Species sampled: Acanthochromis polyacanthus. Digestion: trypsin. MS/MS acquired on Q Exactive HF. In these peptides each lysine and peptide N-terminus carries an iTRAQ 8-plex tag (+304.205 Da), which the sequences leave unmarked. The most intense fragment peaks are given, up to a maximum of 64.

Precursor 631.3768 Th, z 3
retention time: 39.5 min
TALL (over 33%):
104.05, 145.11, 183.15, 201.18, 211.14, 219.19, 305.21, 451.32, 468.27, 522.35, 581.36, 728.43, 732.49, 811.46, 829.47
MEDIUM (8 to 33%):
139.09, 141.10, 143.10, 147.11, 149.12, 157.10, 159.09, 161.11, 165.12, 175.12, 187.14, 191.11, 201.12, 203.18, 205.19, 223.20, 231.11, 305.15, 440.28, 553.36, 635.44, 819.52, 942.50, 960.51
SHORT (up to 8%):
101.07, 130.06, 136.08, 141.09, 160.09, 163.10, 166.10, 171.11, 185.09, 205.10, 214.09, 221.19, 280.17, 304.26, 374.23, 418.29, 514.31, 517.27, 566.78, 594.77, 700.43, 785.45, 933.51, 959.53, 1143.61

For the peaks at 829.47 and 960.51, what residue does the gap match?
Subtraction gives 131.04, which matches the residue mass of methionine (M) (131.04).

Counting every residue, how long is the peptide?
It contains 11 residues.

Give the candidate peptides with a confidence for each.
1) YIFTMLSPLAK [99%]

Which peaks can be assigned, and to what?
imm M = 104.05 | imm Y = 136.08 | int(SP-CO) = 157.10 | int(PL-CO) = 183.15 | int(SP) = 185.09 | int(LS) = 201.12 | int(PL) = 211.14 | intact tag = 305.21 | a(1) = 440.28 | y(1) = 451.32 | b(1) = 468.27 | y(2) = 522.35 | a(2) = 553.36 | b(2) = 581.36 | y(3) = 635.44 | a(3) = 700.43 | b(3) = 728.43 | y(4) = 732.49 | b(4)-H2O = 811.46 | y(5) = 819.52 | b(4) = 829.47 | b(5)-H2O = 942.50 | b(5) = 960.51